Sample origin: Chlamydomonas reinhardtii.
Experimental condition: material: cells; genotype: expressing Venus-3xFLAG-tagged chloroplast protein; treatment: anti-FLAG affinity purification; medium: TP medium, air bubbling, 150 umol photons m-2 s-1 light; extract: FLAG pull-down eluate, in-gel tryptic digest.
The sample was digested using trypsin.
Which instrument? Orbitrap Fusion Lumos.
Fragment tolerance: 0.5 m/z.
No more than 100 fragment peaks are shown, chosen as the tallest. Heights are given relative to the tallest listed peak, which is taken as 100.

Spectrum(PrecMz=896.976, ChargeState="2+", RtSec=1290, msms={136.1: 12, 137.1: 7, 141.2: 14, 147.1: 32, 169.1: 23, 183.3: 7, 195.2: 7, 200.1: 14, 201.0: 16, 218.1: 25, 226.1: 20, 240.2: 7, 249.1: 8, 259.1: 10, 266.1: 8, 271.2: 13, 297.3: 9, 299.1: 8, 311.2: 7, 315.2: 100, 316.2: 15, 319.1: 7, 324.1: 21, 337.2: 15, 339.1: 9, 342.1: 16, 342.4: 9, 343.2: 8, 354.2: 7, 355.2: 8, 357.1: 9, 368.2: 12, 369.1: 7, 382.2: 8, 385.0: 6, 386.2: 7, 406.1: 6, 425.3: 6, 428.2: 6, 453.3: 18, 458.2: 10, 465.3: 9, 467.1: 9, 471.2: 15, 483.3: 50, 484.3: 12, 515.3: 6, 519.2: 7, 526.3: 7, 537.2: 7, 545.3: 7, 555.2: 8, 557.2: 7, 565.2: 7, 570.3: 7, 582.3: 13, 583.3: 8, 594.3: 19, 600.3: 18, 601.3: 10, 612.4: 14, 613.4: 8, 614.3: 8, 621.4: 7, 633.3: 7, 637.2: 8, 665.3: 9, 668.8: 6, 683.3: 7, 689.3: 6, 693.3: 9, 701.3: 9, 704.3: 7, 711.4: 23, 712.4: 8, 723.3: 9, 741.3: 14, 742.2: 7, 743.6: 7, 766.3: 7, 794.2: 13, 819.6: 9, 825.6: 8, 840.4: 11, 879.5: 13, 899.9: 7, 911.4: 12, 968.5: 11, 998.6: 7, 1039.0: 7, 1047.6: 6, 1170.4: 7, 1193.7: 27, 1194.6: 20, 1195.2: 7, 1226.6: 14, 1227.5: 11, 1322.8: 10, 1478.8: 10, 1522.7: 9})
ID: AAKAEEPKQVEEPAPAK
Est. probability: 99%
Modifications: none
Calculated mass: 1791.9367 Da
Explained intensity: 47%
Measured neutral mass: 1791.937 Da
Residues the ladder does not order: A1-K3, P7-K8
Explained peaks: y1 (147.1), y2 (218.1), y3 (315.2), y4 (386.2), y5 (483.3), y6 (612.4), y7 (741.3), y8 (840.4), y9 (968.5), y11 (1193.7), y12 (1322.8), y14 (1522.7), b3 (271.2), b4 (342.1), b5 (471.2), b6 (600.3), b8 (825.6), b14 (1478.8), y2-H2O (200.1), y3-H2O (297.3), y4-H2O (368.2), y5-H2O (465.3), y6-H2O (594.3), y7-H2O (723.3), b4-H2O (324.1), b5-H2O (453.3), b6-H2O (582.3), y5 13C (484.3), y7 13C (742.2), y11 13C (1194.6)